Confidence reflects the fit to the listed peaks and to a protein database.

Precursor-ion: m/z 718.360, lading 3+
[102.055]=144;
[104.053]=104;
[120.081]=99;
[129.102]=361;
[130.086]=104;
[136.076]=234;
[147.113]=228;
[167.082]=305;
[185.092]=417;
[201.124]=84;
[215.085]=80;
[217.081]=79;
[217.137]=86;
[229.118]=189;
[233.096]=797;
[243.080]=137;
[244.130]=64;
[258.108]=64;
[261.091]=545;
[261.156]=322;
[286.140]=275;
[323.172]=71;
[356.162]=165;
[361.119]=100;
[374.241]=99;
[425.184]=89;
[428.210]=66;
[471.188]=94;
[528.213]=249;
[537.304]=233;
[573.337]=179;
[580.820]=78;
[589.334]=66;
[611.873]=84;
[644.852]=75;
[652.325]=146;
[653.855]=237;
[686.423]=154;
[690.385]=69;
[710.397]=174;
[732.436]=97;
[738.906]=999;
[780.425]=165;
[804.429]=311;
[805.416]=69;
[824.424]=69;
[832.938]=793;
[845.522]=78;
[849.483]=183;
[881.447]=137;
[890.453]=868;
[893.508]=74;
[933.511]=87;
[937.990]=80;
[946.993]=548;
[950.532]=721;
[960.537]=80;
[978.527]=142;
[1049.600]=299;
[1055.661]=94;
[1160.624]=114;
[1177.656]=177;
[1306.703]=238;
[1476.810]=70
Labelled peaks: a1 102.055, imm(M) 104.053, y1-H2O 129.102, y1-NH3 130.086, imm(Y) 136.076, y1 147.113, int(LD-CO) 201.124, int(LD) 229.118, a2 233.096, b2-H2O 243.080, y2-NH3 244.130, int(EQ) 258.108, b2 261.091, y2 261.156, int(LDG) 286.140, b3-H2O 356.162, int(DGMG) 361.119, y3 374.241, b4-H2O 471.188, b5-H2O 528.213, y4 537.304, y10-NH3++ 580.820, y10++ 589.334, y11-H2O++ 644.852, y5 652.325, y11++ 653.855, y12++ 710.397, y13++ 738.906, y6 780.425, y14++ 804.429, y15-NH3++ 824.424, y15++ 832.938, y16-H2O++ 881.447, y16++ 890.453, y7 893.508, y8-NH3 933.511, y17-H2O++ 937.990, y17++ 946.993, y8 950.532, y9 1049.600, y10-NH3 1160.624, y10 1177.656, y11 1306.703, y13 1476.810
Best match: EMLDGMGLEQVGLKDYLNK (0.99)
Mods: none
Backbone bonds with an ion: 17 of 18
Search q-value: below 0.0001
Species: Cellulophaga lytica
Order not shown by the fragments: E1-M2
Likely co-fragmented peptide: LKELTFIDSEEYLNQAIK [z=3] - y5 573.337, y6 686.423, y7 849.483, b8 960.537, y8 978.527

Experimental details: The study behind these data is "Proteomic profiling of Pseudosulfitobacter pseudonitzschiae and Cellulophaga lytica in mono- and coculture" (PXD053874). Species listed for the study: Cellulophaga lytica and Pseudosulfitobacter pseudonitzschiae. Recorded for this sample: material: cells from agar colonies; medium: RMAR agar (1.2% agar). The sample was digested using trypsin. Fragmentation by HCD; spectra measured on Orbitrap Exploris 480.